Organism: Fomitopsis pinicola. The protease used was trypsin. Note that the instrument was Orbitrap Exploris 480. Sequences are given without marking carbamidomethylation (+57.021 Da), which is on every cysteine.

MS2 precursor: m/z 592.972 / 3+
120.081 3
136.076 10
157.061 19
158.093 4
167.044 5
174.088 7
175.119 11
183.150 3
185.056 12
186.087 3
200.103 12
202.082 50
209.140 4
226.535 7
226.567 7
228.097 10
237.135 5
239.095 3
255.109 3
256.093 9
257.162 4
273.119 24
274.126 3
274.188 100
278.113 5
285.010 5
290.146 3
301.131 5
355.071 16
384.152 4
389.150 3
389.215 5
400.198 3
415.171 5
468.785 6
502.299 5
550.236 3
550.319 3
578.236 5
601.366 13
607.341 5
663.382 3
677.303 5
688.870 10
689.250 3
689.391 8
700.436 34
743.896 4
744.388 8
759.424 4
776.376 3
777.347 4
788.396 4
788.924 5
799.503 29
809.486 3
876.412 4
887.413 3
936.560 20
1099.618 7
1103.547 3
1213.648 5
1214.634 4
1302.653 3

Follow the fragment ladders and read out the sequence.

Precursor m/z 592.972 at 3+ works out to 1775.894 Da neutral mass.

y series | from C-terminus | start H2O + H+ (19.018):
y1 175.119: +156.101 = R
y2 274.188: +99.069 = V
y3 389.215: +115.027 = D
y4 502.299: +113.084 = L/I
y5 601.366: +99.067 = V
y6 700.436: +99.070 = V
y7 799.503: +99.067 = V
y8 936.560: +137.057 = H
y9 1099.618: +163.058 = Y
Delta mass, final y ion to intact peptide (MH+): 677.28 = residues not identified by this step

b ions read from the N-terminal end; the starting point is a proton (1.007):
b2 202.082: +201.075 = tentatively N + S, order unknown
b3 273.119: +71.037 = A

b 273.119 plus y 1099.618 differs from the neutral mass plus two protons by 405.17 = residues not identified by this step

What the steps support is (201.075 Da)A(405.17 Da)YHVVVLDVR; they leave the rest open. Any L could be I.

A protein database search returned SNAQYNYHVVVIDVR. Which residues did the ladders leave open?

Gap 201.075 -> SN (201.075)
Gap 405.17 -> QYN (405.165)
Whole peptide: calculated 1775.895 Da, measured 1775.894.

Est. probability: 99%
Assigned peaks: 274.188 (y2), 202.082 (b2), 700.436 (y6), 799.503 (y7), 273.119 (b3), 936.560 (y8), 601.366 (y5), 185.056 (b2-NH3), 200.103 (internal-AQ), 175.119 (y1), 688.870 (y11^2+), 136.076 (immonium Y), 256.093 (b3-NH3), 744.388 (y12-NH3^2+), 1099.618 (y9), 174.088 (a2), 468.785 (y8^2+), 502.299 (y4), 301.131 (internal-YH), 278.113 (internal-YN), 578.236 (internal-YNYH), 415.171 (internal-NYH), 389.215 (y3), 607.341 (y10^2+), 237.135 (internal-HV), 384.152 (b4-NH3), 257.162 (y2-NH3), 158.093 (y1-NH3), 743.896 (y12-H2O^2+), 209.140 (internal-HV-CO), 550.319 (y9^2+), 400.198 (internal-YHV), 186.087 (internal-NA), 255.109 (b3-H2O)